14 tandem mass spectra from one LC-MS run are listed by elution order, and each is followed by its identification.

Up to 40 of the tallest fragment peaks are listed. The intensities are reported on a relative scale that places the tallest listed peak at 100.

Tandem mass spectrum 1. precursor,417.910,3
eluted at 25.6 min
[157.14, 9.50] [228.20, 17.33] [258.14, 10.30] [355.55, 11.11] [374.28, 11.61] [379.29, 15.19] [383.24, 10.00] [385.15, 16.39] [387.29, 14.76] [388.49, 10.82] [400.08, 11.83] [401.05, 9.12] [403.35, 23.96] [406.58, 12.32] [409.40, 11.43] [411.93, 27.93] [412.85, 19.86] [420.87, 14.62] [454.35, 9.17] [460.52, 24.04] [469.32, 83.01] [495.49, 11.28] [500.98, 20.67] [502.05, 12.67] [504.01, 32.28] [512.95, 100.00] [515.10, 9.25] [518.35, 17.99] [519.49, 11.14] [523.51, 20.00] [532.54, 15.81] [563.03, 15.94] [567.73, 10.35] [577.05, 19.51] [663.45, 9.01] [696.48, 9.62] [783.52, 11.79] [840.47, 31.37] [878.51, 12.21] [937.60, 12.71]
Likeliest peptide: VKSPGSGHVKQK
Estimated probability: 99%
Runners-up: none found
PTMs: none
Molecular formula: C54H94N18O16
Protein match: Tripartite motif-containing protein 2 (TRIM2, A0A6J0SKV2)
Taxon: Pogona vitticeps
Order taken from the database: G7-V9, K10-K12
Ions assigned:
- 228.20: b2
- 258.14: y2-NH3
- 403.35: y3
- 420.87: y8 2+
- 469.32: b5 or y9 2+
- 504.01: y10-H2O 2+
- 512.95: y10 2+
- 577.05: y11 2+
- 696.48: y6
- 783.52: y7
- 840.47: y8
- 937.60: y9

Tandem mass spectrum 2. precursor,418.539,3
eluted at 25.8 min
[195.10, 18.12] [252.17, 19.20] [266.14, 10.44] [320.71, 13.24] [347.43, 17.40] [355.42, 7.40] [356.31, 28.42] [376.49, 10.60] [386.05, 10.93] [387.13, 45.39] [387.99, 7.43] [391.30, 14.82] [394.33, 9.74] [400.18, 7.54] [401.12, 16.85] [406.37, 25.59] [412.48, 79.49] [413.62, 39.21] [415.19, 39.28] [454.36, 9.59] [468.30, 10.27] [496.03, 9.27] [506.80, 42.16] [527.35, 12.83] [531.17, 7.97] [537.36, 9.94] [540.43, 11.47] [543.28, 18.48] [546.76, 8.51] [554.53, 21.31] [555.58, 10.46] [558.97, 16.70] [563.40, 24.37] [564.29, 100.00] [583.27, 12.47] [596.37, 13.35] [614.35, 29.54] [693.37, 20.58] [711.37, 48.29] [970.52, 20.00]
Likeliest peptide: HGGYKPSDQHK
Estimated probability: 99%
Runners-up: none found
PTMs: none
Molecular formula: C54H80N18O17
Protein match: creatine kinase (CKB, A0A6J0V223)
Taxon: Pogona vitticeps
Order taken from the database: D8-Q9
Ions assigned:
- 195.10: b2
- 252.17: b3
- 266.14: y2-H2O
- 320.71: b6 2+
- 355.42: b7-H2O 2+
- 356.31: y6 2+
- 394.33: y3-H2O
- 415.19: b4
- 527.35: y4
- 543.28: b5
- 554.53: b10 2+
- 558.97: y10 2+
- 596.37: y5-H2O
- 614.35: y5
- 693.37: y6-H2O
- 711.37: y6
- 970.52: b9

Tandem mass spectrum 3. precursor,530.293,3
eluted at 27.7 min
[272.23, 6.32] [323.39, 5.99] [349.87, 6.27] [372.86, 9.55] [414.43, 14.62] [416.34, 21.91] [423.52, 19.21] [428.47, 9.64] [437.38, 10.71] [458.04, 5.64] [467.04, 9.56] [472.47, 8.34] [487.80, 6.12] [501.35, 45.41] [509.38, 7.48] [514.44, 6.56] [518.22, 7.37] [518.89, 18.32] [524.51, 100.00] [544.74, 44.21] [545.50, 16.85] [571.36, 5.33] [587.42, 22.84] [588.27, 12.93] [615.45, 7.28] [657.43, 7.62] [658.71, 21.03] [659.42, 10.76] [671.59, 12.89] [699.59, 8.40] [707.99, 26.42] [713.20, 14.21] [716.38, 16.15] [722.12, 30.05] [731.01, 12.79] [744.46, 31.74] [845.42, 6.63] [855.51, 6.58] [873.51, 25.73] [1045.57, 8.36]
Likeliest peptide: QRTDSKESLKPATK
Estimated probability: 99%
Runners-up: none found
PTMs: none
Molecular formula: C66H117N21O24
Protein match: Microtubule-associated protein 1B (MAP1B, A0A6J0TBL4)
Taxon: Pogona vitticeps
Order taken from the database: R2-D4, P11-A12
Ions assigned:
- 372.86: y7 2+
- 414.43: b7-H2O 2+
- 416.34: y4
- 423.52: b7 2+
- 428.47: y8-H2O 2+
- 437.38: y8 2+
- 467.04: b8 2+
- 487.80: y13 3+
- 501.35: y9 2+
- 514.44: b9-H2O 2+
- 524.51: precursor-H2O 3+
- 544.74: y10 2+
- 571.36: b5-NH3
- 587.42: b10 2+
- 657.43: y6
- 671.59: b12 2+
- 716.38: b6
- 722.12: b13 2+
- 731.01: y13 2+
- 744.46: y7
- 845.42: b7
- 855.51: y8-H2O
- 873.51: y8
- 1045.57: b9

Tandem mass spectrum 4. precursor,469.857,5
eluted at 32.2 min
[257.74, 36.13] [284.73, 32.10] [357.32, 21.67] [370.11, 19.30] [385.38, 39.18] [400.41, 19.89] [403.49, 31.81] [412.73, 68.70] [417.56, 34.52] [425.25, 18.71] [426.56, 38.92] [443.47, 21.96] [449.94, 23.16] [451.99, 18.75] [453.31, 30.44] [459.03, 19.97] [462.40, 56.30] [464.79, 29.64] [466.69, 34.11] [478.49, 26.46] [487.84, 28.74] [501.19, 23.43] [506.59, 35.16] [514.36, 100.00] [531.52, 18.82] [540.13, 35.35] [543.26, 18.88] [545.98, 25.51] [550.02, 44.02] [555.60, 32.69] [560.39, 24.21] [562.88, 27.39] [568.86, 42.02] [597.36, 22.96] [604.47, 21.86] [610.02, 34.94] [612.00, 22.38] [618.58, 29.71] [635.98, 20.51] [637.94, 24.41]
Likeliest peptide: RIGRRPDQQQPQGEGKPIER
Estimated probability: 85%
Runners-up: none found
PTMs: none
Molecular formula: C97H165N37O31
Protein match: SERPINE1 mRNA-binding protein 1 isoform X1 (SERBP1, A0A6J0TVA7)
Taxon: Pogona vitticeps
Order taken from the database: R1-Q10, P11-Q12, G13-G15, P17-R20
Ions assigned:
- 412.73: b10 3+
- 443.47: y8 2+
- 514.36: y4
- 555.60: y10 2+
- 568.86: b15 3+
- 618.58: b10 2+

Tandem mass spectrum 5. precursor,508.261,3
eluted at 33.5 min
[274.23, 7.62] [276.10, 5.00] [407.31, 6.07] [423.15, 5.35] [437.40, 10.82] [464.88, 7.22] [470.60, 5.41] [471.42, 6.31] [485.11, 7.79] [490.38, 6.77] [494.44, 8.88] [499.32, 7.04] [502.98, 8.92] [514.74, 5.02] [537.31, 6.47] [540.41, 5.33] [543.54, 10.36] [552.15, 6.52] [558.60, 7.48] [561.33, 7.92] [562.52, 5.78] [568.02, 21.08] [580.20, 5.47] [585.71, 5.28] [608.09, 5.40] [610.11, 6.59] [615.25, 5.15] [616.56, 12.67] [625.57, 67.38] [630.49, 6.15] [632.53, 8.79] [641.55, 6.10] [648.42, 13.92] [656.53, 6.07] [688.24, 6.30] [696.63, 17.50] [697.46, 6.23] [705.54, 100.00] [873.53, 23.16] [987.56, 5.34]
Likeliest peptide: LC[Carbamidomethyl]DFNPKSSKQAK
Estimated probability: 99%
Runners-up: none found
PTMs: carbamidomethylation on C2
Molecular formula: C65H107N19O21S
Protein match: Clathrin light chain (CLTA, A0A6J0TFA1)
Taxon: Pogona vitticeps
Order taken from the database: P6-K7, S9-K13
Ions assigned:
- 274.23: b2
- 437.40: y8 2+
- 494.44: y9 2+
- 543.54: y5-H2O
- 561.33: y5
- 568.02: y10 2+
- 616.56: y11-H2O 2+
- 625.57: y11 2+
- 648.42: y6
- 696.63: y12-H2O 2+
- 705.54: y12 2+
- 873.53: y8
- 987.56: y9

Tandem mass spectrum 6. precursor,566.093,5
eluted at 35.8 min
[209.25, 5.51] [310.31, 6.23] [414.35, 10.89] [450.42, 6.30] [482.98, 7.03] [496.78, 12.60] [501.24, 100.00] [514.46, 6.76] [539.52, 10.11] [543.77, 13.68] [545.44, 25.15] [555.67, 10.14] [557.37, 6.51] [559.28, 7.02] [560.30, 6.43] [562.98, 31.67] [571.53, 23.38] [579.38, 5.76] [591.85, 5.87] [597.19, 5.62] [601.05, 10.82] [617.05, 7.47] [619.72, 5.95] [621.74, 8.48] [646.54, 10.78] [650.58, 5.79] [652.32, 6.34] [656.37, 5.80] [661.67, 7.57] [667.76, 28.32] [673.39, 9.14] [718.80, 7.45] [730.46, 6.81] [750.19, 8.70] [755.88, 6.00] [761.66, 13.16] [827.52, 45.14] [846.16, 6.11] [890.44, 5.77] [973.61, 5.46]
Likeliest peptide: HAQLESSHHPRQPGKPPDPGQPTLSK
Estimated probability: 90%
Runners-up: none found
PTMs: none
Molecular formula: C122H192N40O38
Protein match: Protein piccolo isoform X3 (PCLO, A0ABM5GGW9)
Taxon: Pogona vitticeps
Order taken from the database: H1-A2, Q3-L4, S6-H8, P10-K15, P16-D18, P22-K26
Ions assigned:
- 209.25: b2
- 414.35: y8 2+
- 450.42: b4
- 514.46: b9 2+
- 545.44: y5
- 579.38: b5
- 601.05: y17 3+
- 646.54: y18 3+
- 656.37: y6-NH3
- 667.76: b18 3+
- 673.39: y6
- 730.46: y7
- 750.19: y21 3+
- 761.66: b21 3+
- 827.52: y8
- 846.16: b15 2+
- 890.44: b8

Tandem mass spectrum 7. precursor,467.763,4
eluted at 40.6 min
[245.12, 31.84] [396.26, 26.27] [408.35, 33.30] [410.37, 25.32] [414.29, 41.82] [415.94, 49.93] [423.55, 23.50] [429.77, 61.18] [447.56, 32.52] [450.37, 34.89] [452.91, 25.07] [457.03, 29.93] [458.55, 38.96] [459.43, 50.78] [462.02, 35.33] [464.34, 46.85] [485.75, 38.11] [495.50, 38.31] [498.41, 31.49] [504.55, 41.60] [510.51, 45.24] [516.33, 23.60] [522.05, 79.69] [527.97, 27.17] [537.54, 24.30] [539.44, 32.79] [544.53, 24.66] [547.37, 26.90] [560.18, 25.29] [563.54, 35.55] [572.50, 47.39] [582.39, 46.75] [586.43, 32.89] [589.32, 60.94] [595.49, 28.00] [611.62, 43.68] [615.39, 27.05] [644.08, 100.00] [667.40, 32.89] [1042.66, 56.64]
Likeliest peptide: LQTAPAPM[Oxidation]PDLKNIKSK
Estimated probability: 90%
Runners-up: none found
PTMs: oxidation on M8
Molecular formula: C82H142N22O25S
Protein match: Microtubule-associated protein (LOC110082048, A0ABM5GRP7)
Taxon: Pogona vitticeps
Order taken from the database: L1-A4, P5-A6, P9-D10, L11-K12, N13-K17
Ions assigned:
- 396.26: b4-H2O
- 414.29: b4
- 415.94: y7 2+
- 429.77: y11 3+
- 485.75: y13 3+
- 522.05: y9 2+
- 582.39: b6
- 589.32: y5
- 595.49: y10 2+
- 644.08: y11 2+
- 1042.66: y9

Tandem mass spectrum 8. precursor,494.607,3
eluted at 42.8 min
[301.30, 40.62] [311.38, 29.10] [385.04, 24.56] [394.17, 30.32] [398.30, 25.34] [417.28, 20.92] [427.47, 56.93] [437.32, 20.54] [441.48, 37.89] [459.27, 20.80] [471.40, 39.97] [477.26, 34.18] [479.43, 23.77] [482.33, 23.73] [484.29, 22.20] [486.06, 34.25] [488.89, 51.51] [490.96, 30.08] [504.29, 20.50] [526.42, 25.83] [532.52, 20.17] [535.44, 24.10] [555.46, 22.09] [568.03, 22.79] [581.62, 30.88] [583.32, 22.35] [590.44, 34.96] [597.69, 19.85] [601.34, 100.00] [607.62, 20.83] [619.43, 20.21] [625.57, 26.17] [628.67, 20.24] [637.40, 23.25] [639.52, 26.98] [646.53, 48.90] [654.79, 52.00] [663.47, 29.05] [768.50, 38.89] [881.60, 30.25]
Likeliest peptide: RLQKLELPSSSSH
Estimated probability: 99%
Runners-up: none found
PTMs: none
Molecular formula: C63H108N20O21
Protein match: RING-type E3 ubiquitin transferase (SYVN1, A0ABM5F594)
Taxon: Pogona vitticeps
Order taken from the database: L2-Q3, S10-H13
Ions assigned:
- 301.30: y6 2+
- 385.04: b6 2+ or b10 3+
- 398.30: b3
- 417.28: y4
- 441.48: b7 2+
- 488.89: precursor-H2O 3+
- 504.29: y5
- 526.42: b4
- 568.03: b10-H2O 2+
- 583.32: y6-H2O
- 601.34: y6
- 639.52: b5
- 663.47: y12 2+
- 768.50: b6
- 881.60: b7

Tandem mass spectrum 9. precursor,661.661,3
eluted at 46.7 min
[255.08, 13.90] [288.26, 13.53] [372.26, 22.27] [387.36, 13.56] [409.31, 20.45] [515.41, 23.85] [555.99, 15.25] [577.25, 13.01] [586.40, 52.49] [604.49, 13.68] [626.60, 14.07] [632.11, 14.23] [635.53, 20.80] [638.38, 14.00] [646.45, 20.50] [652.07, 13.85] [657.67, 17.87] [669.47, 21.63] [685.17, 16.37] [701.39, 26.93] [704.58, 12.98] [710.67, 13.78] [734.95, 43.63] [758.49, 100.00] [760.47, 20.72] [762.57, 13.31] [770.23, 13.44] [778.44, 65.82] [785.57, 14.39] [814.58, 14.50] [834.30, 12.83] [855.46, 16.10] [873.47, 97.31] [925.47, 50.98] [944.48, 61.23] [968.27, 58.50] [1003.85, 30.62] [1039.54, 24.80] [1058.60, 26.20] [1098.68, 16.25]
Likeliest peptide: GTIHPASNFNADGDAQVLR
Estimated probability: 99%
Runners-up: none found
PTMs: none
Molecular formula: C84H131N27O29
Protein match: Annexin (ANXA6, A0A6J0UY67)
Taxon: Pogona vitticeps
Order taken from the database: G1-H4, P5-A6, S7-N8, L18-R19
Ions assigned:
- 288.26: y2
- 387.36: y3
- 409.31: b4
- 515.41: y4
- 555.99: b11 2+
- 577.25: b6
- 586.40: y5
- 604.49: b12-H2O 2+
- 646.45: b7-H2O
- 701.39: y6
- 734.95: b15 2+
- 758.49: y7
- 760.47: b8-H2O
- 778.44: b8
- 855.46: y8-H2O
- 873.47: y8
- 925.47: b9
- 944.48: y9
- 1039.54: b10
- 1058.60: y10

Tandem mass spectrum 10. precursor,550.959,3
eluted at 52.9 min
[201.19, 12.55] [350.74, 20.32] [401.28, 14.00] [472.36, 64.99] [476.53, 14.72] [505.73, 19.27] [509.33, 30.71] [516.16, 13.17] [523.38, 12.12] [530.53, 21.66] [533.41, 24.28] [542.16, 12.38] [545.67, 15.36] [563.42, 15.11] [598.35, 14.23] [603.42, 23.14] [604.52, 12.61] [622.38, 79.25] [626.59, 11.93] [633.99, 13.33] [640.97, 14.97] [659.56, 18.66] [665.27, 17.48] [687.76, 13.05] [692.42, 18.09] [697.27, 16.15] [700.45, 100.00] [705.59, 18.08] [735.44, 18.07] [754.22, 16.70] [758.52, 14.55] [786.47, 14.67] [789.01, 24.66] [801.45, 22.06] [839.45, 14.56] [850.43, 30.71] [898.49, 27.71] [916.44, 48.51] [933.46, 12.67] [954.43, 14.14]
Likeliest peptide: SHAVNLLDTPMPVTR
Estimated probability: 99%
Runners-up: none found
PTMs: none
Molecular formula: C71H119N21O22S
Protein match: Dynamin-1-like protein (LOC110089196, A0A6J0V4F2)
Taxon: Pogona vitticeps
Order taken from the database: S1-N5, P12-R15
Ions assigned:
- 350.74: y6 2+
- 401.28: y7 2+
- 472.36: y4
- 476.53: b9 2+
- 509.33: b5
- 603.42: y5
- 622.38: b6
- 700.45: y6
- 735.44: b7
- 801.45: y7
- 850.43: b8
- 898.49: y8-H2O
- 916.44: y8

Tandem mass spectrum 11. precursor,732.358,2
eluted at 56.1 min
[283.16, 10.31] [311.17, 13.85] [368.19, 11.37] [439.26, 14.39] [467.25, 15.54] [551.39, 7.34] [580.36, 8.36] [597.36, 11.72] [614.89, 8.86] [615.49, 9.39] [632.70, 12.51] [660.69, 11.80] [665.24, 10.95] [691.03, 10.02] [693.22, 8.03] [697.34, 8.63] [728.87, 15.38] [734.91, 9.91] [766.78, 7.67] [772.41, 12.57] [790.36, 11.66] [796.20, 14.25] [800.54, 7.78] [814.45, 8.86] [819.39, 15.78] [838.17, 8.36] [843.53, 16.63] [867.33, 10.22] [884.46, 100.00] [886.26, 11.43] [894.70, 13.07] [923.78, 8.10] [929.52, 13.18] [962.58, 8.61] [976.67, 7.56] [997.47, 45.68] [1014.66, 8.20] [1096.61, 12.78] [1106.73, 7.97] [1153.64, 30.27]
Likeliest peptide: M[Oxidation]YGVLPWNASPGR
Estimated probability: 90%
Runners-up: none found
PTMs: oxidation on M1
Molecular formula: C66H98N18O18S
Protein match: Myelin proteolipid protein isoform X1 (PLP1, A0ABM5EVG8)
Taxon: Pogona vitticeps
Order taken from the database: M1-Y2, P6-R13
Ions assigned:
- 283.16: a2
- 311.17: b2
- 368.19: b3
- 439.26: a4
- 467.25: b4
- 580.36: b5
- 884.46: y8
- 997.47: y9
- 1096.61: y10
- 1153.64: y11

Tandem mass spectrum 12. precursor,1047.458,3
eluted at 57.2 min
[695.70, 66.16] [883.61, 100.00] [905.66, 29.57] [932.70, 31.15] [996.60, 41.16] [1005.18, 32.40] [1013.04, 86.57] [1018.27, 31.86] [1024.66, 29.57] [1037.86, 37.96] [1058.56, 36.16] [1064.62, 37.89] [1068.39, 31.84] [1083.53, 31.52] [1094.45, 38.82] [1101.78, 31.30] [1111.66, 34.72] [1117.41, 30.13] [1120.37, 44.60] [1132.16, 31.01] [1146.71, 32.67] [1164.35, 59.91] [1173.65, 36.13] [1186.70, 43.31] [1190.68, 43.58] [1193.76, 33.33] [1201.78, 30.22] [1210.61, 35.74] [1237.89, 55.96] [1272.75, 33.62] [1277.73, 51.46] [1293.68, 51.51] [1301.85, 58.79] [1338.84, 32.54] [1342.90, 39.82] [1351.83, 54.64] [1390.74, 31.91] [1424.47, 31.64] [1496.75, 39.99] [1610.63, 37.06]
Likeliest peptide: GYAFVEFSSVEDAKDAMNSC[Carbamidomethyl]NNTEIEGR
Estimated probability: 90%
Runners-up: none found
PTMs: carbamidomethylation on C20
Molecular formula: C131H198N36O50S2
Protein match: Nucleolin (NCL, A0A6J0V1U9)
Taxon: Pogona vitticeps
Order taken from the database: G1-F4, V5-E6, S9-D12, A13-K14, D15-A16, N18-S19, C20-I25, E26-R28
Ions assigned:
- 905.66: y16 2+
- 1024.66: b19 2+
- 1120.37: y20 2+
- 1164.35: y21 2+
- 1237.89: y22 2+
- 1293.68: y11
- 1351.83: y24 2+
- 1390.74: b25 2+
- 1424.47: y12
- 1610.63: y14

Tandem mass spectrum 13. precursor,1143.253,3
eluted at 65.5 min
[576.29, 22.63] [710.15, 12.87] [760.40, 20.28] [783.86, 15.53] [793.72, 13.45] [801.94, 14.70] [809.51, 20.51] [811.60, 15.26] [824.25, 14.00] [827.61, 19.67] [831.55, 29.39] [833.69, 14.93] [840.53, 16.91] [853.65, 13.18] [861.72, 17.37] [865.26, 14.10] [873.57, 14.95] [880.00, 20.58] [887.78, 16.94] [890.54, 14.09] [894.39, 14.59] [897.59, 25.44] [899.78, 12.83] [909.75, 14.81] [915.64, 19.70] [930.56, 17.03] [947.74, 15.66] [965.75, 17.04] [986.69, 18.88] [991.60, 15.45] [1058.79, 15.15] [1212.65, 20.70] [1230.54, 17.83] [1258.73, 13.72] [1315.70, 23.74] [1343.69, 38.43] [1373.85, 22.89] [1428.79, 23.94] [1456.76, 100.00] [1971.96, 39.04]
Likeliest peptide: RSYTTTTSSASSLLPSVDSLDLSQVAAISNDLK
Estimated probability: 90%
Runners-up: none found
PTMs: none
Molecular formula: C145H243N39O56
Protein match: Neurofilament light polypeptide (NEFL, A0ABM5EP57)
Taxon: Pogona vitticeps
Order taken from the database: R1-T6, S8-S12, P15-S16, V17-L20, L22-S23, A27-I28, S29-K33
Ions assigned:
- 576.29: y5
- 710.15: b6
- 760.40: y7
- 811.60: b7
- 831.55: y8
- 861.72: b17-H2O 2+
- 894.39: y17 2+
- 930.56: y9
- 986.69: y19 2+
- 1058.79: y10
- 1212.65: b12-H2O
- 1230.54: b12
- 1258.73: y12
- 1315.70: a13
- 1343.69: b13
- 1373.85: y13
- 1428.79: a14
- 1456.76: b14
- 1971.96: y19

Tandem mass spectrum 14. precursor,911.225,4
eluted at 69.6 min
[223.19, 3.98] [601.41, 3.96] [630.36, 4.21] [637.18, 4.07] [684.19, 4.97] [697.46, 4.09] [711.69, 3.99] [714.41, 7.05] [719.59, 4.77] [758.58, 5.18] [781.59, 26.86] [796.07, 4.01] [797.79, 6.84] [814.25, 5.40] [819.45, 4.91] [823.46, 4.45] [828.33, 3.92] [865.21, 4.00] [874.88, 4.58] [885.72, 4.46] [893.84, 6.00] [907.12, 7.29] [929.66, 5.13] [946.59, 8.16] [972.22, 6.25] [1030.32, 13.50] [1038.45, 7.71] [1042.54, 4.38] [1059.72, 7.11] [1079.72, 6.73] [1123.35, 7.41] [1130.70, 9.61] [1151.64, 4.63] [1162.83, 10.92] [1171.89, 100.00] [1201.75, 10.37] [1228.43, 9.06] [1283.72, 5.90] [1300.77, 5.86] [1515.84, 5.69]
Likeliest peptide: SYTTTTSSASSLLPSVDSLDLSQVAAISNDLKTIR
Estimated probability: 90%
Runners-up: none found
PTMs: none
Molecular formula: C155H261N41O59
Protein match: Neurofilament light polypeptide (NEFL, A0ABM5EP57)
Taxon: Pogona vitticeps
Order taken from the database: S1-L12, V16-L21, S22-V24, S28-D30, L31-R35
Ions assigned:
- 223.19: a2
- 601.41: y11 2+
- 630.36: y5
- 758.58: y14 2+
- 781.59: y22 3+
- 946.59: y8
- 1030.32: y19 2+ or y30 3+
- 1059.72: y9
- 1079.72: y20 2+
- 1123.35: y21 2+
- 1130.70: y10
- 1162.83: b23-H2O 2+ or y22-H2O 2+
- 1171.89: y22 2+ or b23 2+
- 1201.75: y11
- 1228.43: y23 2+
- 1515.84: y14

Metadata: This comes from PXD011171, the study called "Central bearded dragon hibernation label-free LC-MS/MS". Source species: Pogona vitticeps. The study profiles transcriptome and proteome changes across the hibernation season in a reptile, the central bearded dragon. Brain, heart and skeletal muscle were taken from three male animals per time point; proteomics compared late hibernation with 2 months post-arousal using label-free quantification. Protease for the digest: trypsin. Instrument used: Orbitrap Fusion Lumos. Fragment tolerance: 0.5 m/z.